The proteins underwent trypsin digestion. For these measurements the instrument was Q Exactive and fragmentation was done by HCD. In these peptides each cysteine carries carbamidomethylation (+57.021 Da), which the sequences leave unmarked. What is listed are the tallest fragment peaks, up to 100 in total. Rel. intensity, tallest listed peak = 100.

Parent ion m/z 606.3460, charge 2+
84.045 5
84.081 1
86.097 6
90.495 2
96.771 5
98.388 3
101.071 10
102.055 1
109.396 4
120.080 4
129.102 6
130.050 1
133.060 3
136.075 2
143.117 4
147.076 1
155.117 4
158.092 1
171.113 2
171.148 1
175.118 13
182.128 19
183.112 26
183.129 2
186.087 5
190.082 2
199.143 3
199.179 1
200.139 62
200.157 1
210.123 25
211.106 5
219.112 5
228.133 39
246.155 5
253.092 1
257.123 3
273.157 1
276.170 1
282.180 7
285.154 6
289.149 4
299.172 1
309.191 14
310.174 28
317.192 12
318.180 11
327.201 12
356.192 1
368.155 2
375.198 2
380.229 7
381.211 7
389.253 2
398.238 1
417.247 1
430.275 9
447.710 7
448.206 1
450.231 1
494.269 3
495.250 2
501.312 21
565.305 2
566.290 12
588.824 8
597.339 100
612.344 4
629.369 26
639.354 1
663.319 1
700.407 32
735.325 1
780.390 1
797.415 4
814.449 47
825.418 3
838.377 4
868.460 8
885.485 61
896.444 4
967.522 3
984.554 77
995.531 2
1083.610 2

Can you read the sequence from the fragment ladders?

The 2+ precursor ion, m/z 606.3460, has neutral mass 1210.677 Da.

y series (read from the C-terminus; start 19.018, water plus a proton):
y1 175.118: +156.100 = R
y2 246.155: +71.037 = A
y3 317.192: +71.037 = A
y4 430.275: +113.083 = L/I
y5 501.312: +71.037 = A
y6 629.369: +128.057 = Q
y7 700.407: +71.038 = A
y8 814.449: +114.042 = N
y9 885.485: +71.036 = A
y10 984.554: +99.069 = V
The last y ion falls 227.13 short of MH+, which corresponds to a gap (could be A + R, or L/I + N, or Q + V, in either order)

We read the b series from the N-terminus, starting from a proton (1.007):
b2 228.133: +227.126 = a gap (could be A + R, or L/I + N, or Q + V, in either order)
b3 327.201: +99.068 = V
b4 398.238: +71.037 = A

Together the steps give [227.126 Da]VANAQALAAR, with each open stretch written as its mass. I and L are not distinguished.

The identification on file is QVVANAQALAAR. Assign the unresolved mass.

Gap 227.126 -> QV (227.127)
Peptide mass: 1210.678 Da (calculated).

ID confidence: firm, 99%
Peak annotations: 597.339 -> precursor-H2O^2 | 984.554 -> y10 | 200.139 -> a2 | 885.485 -> y9 | 814.449 -> y8 | 228.133 -> b2 | 700.407 -> y7 | 310.174 -> b3-NH3 | 629.369 -> y6 | 210.123 -> b2-H2O | 501.312 -> y5 | 309.191 -> b3-H2O | 175.118 -> y1 | 317.192 -> y3 | 327.201 -> b3 | 566.290 -> b6-NH3 | 101.071 -> a1 | 430.275 -> y4 | 868.460 -> y9-NH3 | 380.229 -> b4-H2O | 381.211 -> b4-NH3 | 86.097 -> L/I immonium | 285.154 -> VAN internal | 211.106 -> b2-NH3 | 84.045 -> Q-NH3 immonium | 246.155 -> y2 | 186.087 -> AN internal | 797.415 -> y8-NH3 | 612.344 -> y6-NH3 | 143.117 -> VA-CO internal | 257.123 -> ANA internal | 967.522 -> y10-NH3 | 199.143 -> VV internal | 494.269 -> b5-H2O | 495.250 -> b5-NH3 | 171.113 -> VA internal | 565.305 -> b6-H2O | 158.092 -> y1-NH3 | 356.192 -> VANA internal | 171.148 -> VV-CO internal | 398.238 -> b4